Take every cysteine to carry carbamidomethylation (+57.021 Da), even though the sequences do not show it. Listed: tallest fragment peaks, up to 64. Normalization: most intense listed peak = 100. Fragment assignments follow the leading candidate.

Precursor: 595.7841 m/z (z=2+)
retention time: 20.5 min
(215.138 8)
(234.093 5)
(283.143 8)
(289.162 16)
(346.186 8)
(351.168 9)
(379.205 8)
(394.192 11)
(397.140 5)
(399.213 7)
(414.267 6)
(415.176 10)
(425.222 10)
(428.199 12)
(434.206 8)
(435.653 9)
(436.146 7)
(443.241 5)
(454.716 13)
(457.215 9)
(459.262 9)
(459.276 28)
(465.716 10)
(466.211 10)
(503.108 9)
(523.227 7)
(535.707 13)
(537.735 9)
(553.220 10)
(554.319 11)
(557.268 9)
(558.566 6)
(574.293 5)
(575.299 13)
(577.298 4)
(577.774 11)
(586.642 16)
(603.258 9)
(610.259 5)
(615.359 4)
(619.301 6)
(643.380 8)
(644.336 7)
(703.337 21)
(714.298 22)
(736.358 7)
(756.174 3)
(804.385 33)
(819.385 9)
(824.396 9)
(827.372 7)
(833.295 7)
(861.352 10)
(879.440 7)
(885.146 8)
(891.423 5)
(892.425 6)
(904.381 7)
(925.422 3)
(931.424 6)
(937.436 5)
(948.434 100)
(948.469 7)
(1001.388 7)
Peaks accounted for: y2 +NR at 289.16 | y3 +G at 346.19 | y4 +L at 459.26 | y5 +D at 574.29 | y6 +E at 703.34 | y7 +T at 804.39 | y8 +S at 891.42 | y9 +G at 948.43 | y5-NH3 at 557.27 | y9-NH3 at 931.42 | y9-H2O^2 at 465.72 | y9-NH3^2 at 466.21 | b7-H2O at 714.30 | b8-H2O at 827.37 | a2 at 215.14
Call: EIGSTEDLGNR
Chance of being right: 99%
Close rivals: -
Mods: none
Molecular formula: C47H79N15O21
Calculated mass: 1189.5575 Da
Precursor mass error: -3.2 ppm
Explained intensity: 39%
Bond coverage: 8 of 10
Measured neutral mass: 1189.554 Da

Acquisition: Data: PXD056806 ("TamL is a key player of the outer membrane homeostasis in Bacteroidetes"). The sample originates from Flavobacterium johnsoniae. The sample: medium: CYE medium. Digestion was done with trypsin. What were the spectra measured on? timsTOF Pro.